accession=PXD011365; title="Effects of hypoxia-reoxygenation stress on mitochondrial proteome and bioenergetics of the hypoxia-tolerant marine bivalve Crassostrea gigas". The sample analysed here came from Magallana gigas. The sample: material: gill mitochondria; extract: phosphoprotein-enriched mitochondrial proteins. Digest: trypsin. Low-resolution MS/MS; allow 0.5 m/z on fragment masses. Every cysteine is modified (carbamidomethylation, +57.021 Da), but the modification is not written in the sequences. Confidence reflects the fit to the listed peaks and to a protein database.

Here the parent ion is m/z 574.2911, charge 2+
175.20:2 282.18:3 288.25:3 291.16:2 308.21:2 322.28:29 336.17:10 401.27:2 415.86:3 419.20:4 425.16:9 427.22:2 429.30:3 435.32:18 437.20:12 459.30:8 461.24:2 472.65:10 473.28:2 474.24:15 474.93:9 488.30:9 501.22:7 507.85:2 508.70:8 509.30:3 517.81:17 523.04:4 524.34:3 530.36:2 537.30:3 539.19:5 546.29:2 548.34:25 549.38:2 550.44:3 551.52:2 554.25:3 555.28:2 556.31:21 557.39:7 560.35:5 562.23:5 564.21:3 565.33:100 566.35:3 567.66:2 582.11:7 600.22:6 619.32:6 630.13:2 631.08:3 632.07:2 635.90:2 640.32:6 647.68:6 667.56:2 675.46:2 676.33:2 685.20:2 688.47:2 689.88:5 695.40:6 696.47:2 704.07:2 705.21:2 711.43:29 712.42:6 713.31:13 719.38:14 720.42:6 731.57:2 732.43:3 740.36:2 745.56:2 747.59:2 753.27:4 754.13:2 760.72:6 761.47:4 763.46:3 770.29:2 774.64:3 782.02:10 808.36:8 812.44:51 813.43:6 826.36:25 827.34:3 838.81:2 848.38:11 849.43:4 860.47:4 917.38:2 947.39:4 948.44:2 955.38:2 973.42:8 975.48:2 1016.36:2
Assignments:
175.20	y1+ +R
322.28	y2+ +F
435.32	y3+ +L
548.34	y4+ +I
711.43	y5+ +Y
812.44	y6+ +T
488.30	y7++ +Y
336.17	b3+ +DGY
437.20	b4+ +T
600.22	b5+ +Y
713.31	b6+ +I
826.36	b7+ +L
973.42	b8+ +F
419.20	b4-H2O+
695.40	b6-H2O+
808.36	b7-H2O+
955.38	b8-H2O+
565.33	parent-H2O++
549.38	y4+ iso1
696.47	b6-H2O+ iso1
712.42	y5+ iso1
813.43	y6+ iso1
827.34	b7+ iso1
ID: DGYTYILFR
Posterior probability: 99%
Mods: none
Elemental formula: C55H78N12O15
Theoretical neutral mass: 1146.5710 Da
Mass error: -2.9 ppm
Matched intensity: 53%
Cleavages seen: 7 of 8
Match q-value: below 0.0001